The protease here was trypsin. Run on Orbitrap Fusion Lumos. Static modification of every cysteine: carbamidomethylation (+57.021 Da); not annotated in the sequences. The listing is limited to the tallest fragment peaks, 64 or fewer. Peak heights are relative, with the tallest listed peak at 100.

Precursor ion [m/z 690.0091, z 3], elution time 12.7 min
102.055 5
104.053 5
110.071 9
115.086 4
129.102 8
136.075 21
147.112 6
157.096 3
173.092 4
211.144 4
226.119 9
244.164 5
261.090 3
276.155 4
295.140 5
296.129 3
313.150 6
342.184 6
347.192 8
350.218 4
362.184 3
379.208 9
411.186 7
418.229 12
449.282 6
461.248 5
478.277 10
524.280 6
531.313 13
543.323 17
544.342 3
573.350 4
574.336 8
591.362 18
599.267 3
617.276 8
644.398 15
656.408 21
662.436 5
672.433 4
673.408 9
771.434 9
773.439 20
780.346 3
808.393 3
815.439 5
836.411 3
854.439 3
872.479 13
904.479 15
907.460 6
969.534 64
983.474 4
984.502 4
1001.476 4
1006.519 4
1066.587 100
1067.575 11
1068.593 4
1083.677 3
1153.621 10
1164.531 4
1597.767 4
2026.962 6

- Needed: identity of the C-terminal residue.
  K (lysine).

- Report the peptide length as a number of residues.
  The peptide has 18 residues.

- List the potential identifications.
  * EAAIKEETEYMELLAAEK [99%]

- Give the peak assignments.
  a1 at 102.055; imm. M at 104.053; y1-H2O at 129.102; imm. Y at 136.075; y1 at 147.112; a2 at 173.092; y2 at 276.155; y3 at 347.192; y4 at 418.229; y5 at 531.313; y6 at 644.398; y7 at 773.439; y8 at 904.479; b9-H2O at 983.474; b9 at 1001.476; b10 at 1164.531
Probable second peptide in the scan: QLHVLVPQSPPTDLPGLTR, 3+, precursor 690.06. Ions: b3 at 379.208; b4 at 478.277; y5 at 543.323; b5 at 591.362; y6 at 656.408; y7 at 771.434; y8 at 872.479; y9 at 969.534; y10 at 1066.587; y11 at 1153.621